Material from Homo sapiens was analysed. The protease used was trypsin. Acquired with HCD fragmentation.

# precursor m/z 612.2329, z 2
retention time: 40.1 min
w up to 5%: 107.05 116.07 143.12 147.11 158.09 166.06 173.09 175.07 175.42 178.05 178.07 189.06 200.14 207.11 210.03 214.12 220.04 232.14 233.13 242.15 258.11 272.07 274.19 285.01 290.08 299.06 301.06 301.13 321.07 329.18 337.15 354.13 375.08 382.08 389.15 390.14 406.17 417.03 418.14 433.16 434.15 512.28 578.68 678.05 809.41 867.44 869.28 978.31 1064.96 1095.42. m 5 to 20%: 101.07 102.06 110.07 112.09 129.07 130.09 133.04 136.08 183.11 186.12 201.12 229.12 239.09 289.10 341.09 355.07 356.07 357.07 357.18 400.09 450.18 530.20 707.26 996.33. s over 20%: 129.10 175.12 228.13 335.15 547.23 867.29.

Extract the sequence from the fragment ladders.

The precursor at m/z 612.2329, charge 2+, has a neutral mass of 1222.451 Da.

The y series goes from the C-terminus, and its starting value is water plus a proton (19.018):
y1 175.12: +156.10 = R
y2 335.15: +160.03 = C(+57.02)
y3 450.18: +115.03 = perhaps D
y4 547.23: +97.05 = P
y5 707.26: +160.03 = C(+57.02)
y6 867.29: +160.03 = C(+57.02)
y7 996.33: +129.04 = E
Whole peptide (MH+) minus the last y ion: 227.13 = maybe A + R, or L/I + N, or Q + V; order not shown

From the N-terminus, the b series, with one proton (1.007) as its origin:
b 129.07: +128.06 = maybe Q, or A + G; order not shown
b 228.13: +99.06 = V
b 357.18: +129.05 = E

Putting the steps together: <gap 128.06>VEC(+57.02)C(+57.02)P<gap 115.03>C(+57.02)R. This is not a full sequence.

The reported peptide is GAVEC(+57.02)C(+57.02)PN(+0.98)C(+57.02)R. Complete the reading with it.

128.06 Da is GA, whose residues add up to 128.059.
115.03 Da is N(+0.98), whose residues add up to 115.027.
Calculated mass 1222.453 Da; observed 1222.451 Da.

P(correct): 99%
Assigned peaks: 175.12: y1 +R; 335.15: y2 +C(+57.02); 450.18: y3 +N(+0.98); 547.23: y4 +P; 707.26: y5 +C(+57.02); 354.13: y5²⁺; 867.29: y6 +C(+57.02); 434.15: y6²⁺; 996.33: y7 +E; 129.07: b2 +GA; 228.13: b3 +V; 357.18: b4 +E; 158.09: y1-NH3; 530.20: y4-NH3; 101.07: a2; 200.14: a3; 329.18: a4; 201.12: int VE-CO; 229.12: int VE; 272.07: int EC(+57.02)-H2O; 290.08: int EC(+57.02); 321.07: int C(+57.02)C(+57.02); 389.15: int VEC(+57.02); 102.06: imm E; 112.09: imm R-NH3; 133.04: imm C(cam)